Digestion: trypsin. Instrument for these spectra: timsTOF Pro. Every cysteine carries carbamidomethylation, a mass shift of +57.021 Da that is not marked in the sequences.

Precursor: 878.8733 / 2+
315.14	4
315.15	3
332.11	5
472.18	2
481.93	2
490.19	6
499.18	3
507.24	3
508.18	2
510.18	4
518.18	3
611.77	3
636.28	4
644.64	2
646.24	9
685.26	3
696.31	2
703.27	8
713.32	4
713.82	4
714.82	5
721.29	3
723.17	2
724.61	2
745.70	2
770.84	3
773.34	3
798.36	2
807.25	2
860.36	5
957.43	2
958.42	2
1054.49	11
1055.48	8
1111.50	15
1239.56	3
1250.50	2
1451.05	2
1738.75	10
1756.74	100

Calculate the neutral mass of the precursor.
It is 1755.732 Da, since (m/z − 1.00728) × 2 gives that value.

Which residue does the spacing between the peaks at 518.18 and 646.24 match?
That is a gap of 128.06, so it matches glutamine (Q) (residue mass 128.06).

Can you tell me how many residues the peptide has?
It has 16 residues.

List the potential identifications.
TDDWQGPPSHEDGSTK
How sure: 0.99
Other candidates: none in contention

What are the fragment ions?
parent 1756.74
y11 1111.50
y10 1054.49
b5 646.24
b6 703.27
a4 490.19
y8 860.36
b3 332.11
y13²⁺ 13C 713.82
y13²⁺ 713.32
y6 636.28
y14²⁺ 770.84
y12 1239.56
y12-NH3²⁺ 611.77
b4 518.18
y5 507.24
b6-H2O 685.26
y7 773.34
y9 957.43
b11 1250.50